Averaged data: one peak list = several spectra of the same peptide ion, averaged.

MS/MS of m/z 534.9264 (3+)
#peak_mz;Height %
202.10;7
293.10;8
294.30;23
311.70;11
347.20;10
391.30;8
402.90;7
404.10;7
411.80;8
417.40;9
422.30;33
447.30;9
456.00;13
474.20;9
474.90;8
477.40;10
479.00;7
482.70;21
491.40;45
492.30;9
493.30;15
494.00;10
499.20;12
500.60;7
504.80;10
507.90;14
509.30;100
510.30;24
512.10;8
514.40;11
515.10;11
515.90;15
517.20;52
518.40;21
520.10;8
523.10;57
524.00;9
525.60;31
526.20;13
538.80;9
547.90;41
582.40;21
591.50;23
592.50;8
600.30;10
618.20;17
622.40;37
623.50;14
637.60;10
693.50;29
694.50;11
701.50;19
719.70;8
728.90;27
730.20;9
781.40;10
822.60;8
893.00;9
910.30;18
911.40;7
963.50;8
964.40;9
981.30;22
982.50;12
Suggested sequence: NSESSLYEALSQFK (99%)
Mods: none
Chemical formula: C70H107N17O26
Monoisotopic mass: 1601.7573 Da
Explained intensity: 56%
Bond coverage: 9 of 13
Order taken from the database: N1-S2, E3-L6
Peak assignments:
202.10 → b_2
294.30 → y_2
391.30 → b_7++
402.90 → y_7-H2O++
411.80 → y_7++
422.30 → y_3
456.00 → b_8++
491.40 → b_9++
493.30 → y_8++
509.30 → y_4
510.30 → y_4 iso1
547.90 → b_10++
582.40 → b_11-H2O++
591.50 → b_11++
600.30 → b_6-H2O
618.20 → b_6
622.40 → y_5
623.50 → y_5 iso1
693.50 → y_6
694.50 → y_6 iso1
701.50 → y_12++
728.90 → b_13++
781.40 → b_7
822.60 → y_7
910.30 → b_8
911.40 → b_8 iso1
963.50 → b_9-H2O
981.30 → b_9

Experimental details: The sample was obtained from Schizosaccharomyces pombe. Fragmentation type: CID. The fragment scans are low resolution (about ±0.5 m/z).